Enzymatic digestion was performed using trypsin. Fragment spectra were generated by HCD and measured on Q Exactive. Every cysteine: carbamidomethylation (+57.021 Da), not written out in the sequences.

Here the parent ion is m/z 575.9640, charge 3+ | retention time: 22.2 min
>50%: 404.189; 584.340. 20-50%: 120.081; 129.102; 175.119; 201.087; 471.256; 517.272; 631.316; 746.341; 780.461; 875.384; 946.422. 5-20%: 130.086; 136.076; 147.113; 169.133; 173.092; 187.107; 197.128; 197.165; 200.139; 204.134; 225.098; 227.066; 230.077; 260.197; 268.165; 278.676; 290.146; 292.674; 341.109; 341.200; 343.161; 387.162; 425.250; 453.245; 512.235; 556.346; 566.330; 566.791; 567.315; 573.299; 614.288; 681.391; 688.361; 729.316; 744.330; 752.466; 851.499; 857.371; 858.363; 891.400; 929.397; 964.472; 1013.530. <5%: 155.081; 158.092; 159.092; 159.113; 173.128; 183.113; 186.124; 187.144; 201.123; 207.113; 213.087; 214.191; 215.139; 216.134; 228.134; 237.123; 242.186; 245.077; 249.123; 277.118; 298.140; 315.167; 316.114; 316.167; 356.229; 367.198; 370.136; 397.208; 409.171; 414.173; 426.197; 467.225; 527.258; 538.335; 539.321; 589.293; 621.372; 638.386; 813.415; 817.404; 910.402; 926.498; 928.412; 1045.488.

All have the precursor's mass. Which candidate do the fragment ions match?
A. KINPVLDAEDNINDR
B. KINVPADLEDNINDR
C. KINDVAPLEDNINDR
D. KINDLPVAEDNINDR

D, KINDLPVAEDNINDR.

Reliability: 99%
Annotated peaks: {"y1-17": 158.092, "PV-28 internal": 169.133, "AE-28 internal": 173.092, "y1": 175.119, "PV internal": 197.128, "IN-28 internal": 200.139, "AE internal": 201.087, "a2": 214.191, "ED-18 internal": 227.066, "IN internal": 228.134, "ND internal": 230.077, "b2": 242.186, "ED internal": 245.077, "PVA internal": 268.165, "y2": 290.146, "b5^2": 292.674, "AED internal": 316.114, "b6^2": 341.200, "IND internal": 343.161, "b3": 356.229, "y3-17": 387.162, "PVAE internal": 397.208, "y3": 404.189, "b4-18": 453.245, "b4": 471.256, "PVAED internal": 512.235, "y4": 517.272, "a5": 556.346, "b5-18": 566.330, "b5-17": 567.315, "b5": 584.340, "y5-17": 614.288, "y5": 631.316, "b6": 681.391, "y6-17": 729.316, "y6": 746.341, "a7": 752.466, "b7": 780.461, "b8": 851.499, "y7-18": 857.371, "y7-17": 858.363, "y7": 875.384, "y8-18": 928.412, "y8-17": 929.397, "y8": 946.422, "y9": 1045.488}
Probable co-eluting peptide: HSIEYNFIK, 2+, precursor 575.80. Ions: y1 147.113, b2 225.098, y2 260.197, b4 467.225, b6 744.330, y6 813.415, b7 891.400, y7 926.498, y8 1013.530